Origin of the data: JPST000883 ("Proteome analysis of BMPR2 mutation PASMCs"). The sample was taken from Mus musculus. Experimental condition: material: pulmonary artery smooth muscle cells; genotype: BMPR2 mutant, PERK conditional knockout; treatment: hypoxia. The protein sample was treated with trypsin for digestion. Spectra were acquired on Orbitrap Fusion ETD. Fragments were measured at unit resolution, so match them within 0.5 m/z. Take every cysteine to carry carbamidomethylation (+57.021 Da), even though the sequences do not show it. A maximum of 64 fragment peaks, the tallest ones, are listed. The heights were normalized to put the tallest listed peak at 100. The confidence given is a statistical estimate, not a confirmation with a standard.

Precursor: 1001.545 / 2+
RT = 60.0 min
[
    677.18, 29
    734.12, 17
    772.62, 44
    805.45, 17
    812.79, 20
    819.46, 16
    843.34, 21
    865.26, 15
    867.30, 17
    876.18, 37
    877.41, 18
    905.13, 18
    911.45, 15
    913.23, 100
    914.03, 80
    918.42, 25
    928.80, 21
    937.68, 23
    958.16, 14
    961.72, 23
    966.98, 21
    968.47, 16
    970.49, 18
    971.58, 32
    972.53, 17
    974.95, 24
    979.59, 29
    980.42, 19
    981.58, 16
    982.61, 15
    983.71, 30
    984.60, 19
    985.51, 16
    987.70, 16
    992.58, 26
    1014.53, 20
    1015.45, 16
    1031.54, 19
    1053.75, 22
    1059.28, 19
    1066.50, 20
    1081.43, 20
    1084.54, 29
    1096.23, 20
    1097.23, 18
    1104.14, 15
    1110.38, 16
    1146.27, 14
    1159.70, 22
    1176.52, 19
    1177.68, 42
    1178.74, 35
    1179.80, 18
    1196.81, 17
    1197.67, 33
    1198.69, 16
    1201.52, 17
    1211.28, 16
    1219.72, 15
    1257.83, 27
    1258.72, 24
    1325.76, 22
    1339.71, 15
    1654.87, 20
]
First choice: TIEDLRDKILGATIDNSK
Conf.: 90%
Mods: none
Elemental formula: C85H148N24O31
Matched intensity: 29%
Protein's organism: Mus musculus
Neutral mass: 2001.075 Da
Order taken from the database: T1-D4, L5-D7, G11-A12, T13-D15, N16-K18
Annotated peaks:
677.18 y6
805.45 y8
918.42 y9
1031.54 y10
1159.70 y11
772.62 y14++
843.34 b7
971.58 b8
1084.54 b9
1197.67 b10
1325.76 b12
1654.87 b15
1014.53 y10-NH3
1066.50 b9-H2O
992.58 prec-H2O++
972.53 b8 iso1
1015.45 y10-NH3 iso1
1198.69 b10 iso1